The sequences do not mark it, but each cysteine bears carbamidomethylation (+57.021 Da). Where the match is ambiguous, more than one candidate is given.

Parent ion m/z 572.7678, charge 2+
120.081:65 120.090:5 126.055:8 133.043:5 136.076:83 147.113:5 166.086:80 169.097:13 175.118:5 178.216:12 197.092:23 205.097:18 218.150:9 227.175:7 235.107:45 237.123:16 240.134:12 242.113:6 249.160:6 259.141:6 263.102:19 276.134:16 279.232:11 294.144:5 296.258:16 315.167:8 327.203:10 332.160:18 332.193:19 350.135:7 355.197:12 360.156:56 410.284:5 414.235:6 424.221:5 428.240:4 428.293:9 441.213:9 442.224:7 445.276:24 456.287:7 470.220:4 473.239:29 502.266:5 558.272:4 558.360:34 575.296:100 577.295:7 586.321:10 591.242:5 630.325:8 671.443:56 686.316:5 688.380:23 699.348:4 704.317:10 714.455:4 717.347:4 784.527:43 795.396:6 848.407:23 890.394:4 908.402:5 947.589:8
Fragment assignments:
y1	166.086
y2	237.123
y3	294.144
y4	441.213
y8	795.396
b2	263.102
b3	350.135
b6	591.242
b7	704.317
b9	908.402
y3-18	276.134
b7-18	686.316
b9-18	890.394
a2	235.107
int(PSG)	242.113
int(FSP)	332.160
int(PSGI)	355.197
int(PSGIF)	502.266
Imm-F	120.081
Best hit: DFSPSGIFGAF 0.99
PTMs: none
Calculated mass: 1143.5237 Da
Cleavages seen: 7 of 10
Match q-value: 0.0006
Protein match: ATP synthase F(0) complex subunit f, mitochondrial (ATP5MF, P56134)
Protein's organism: Homo sapiens
Measured neutral mass: 1143.521 Da

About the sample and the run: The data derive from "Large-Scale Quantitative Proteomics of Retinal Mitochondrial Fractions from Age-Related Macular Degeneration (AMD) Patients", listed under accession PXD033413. The sample is from Homo sapiens. Conditions of this sample: material: retinal pigment epithelium, organelle-enriched fraction; clinical group: early AMD (Minnesota Grading System stage 2). Peptides were produced with trypsin as the protease. Data acquired on Orbitrap Fusion Lumos.